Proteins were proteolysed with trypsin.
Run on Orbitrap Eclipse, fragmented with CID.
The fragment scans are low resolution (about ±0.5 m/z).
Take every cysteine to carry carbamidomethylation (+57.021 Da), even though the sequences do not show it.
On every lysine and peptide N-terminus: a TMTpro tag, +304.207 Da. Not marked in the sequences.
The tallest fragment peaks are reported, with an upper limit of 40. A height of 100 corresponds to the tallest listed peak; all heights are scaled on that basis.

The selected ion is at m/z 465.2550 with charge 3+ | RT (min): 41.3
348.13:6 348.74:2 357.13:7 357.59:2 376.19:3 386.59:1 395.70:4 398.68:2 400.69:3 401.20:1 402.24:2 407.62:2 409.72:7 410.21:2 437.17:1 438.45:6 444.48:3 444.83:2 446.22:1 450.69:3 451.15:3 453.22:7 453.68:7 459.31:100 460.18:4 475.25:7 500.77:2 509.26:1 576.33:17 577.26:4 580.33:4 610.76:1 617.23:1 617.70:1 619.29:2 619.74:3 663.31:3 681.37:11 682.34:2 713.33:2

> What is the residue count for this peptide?
Peptide length = 10 residues.

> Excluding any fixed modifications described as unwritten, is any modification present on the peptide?
None to report.

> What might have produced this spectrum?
{"FGATHTVNSR": "99%"}

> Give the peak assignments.
y6++ = 357.13; y3 = 376.19; b5++ = 409.72; precursor-H2O+++ = 459.31; y4 = 475.25; y5 = 576.33; y5 13C = 577.26; b3 = 580.33; b4 = 681.37; b4 13C = 682.34